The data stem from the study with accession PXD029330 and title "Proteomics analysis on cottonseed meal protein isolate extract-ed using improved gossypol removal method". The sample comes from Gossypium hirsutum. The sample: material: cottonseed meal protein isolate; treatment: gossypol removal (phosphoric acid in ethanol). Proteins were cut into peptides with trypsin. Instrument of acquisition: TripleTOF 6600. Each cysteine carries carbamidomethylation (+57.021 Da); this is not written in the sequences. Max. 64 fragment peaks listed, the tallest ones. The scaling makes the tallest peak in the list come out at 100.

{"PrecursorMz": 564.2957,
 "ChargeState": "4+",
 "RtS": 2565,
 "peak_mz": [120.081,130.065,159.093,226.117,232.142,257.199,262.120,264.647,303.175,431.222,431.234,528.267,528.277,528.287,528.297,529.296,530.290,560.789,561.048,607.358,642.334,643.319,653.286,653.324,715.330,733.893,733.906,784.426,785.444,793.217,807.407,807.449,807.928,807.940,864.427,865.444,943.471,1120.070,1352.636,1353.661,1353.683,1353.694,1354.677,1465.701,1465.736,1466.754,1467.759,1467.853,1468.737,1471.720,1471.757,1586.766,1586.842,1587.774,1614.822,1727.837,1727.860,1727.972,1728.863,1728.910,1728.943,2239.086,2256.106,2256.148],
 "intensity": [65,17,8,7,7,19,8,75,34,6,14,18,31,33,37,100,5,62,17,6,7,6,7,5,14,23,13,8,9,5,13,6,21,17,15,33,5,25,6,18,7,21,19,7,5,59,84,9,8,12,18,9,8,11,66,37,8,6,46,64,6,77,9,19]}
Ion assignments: y2 (232.142), y3 (303.175), y4 (431.234), y5 (528.287), y5(2+) (264.647), y6 (642.334), b7 (784.426), b13 (1465.736), imm(F) (120.081)
Ranked matches: {"IKENLADPERADIFNPQAGR": 0.90}
Elemental formula: C97H156N30O32
Calculated mass: 2253.1502 Da
Explained intensity: 17%
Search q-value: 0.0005
Precursor neutral mass: 2253.154 Da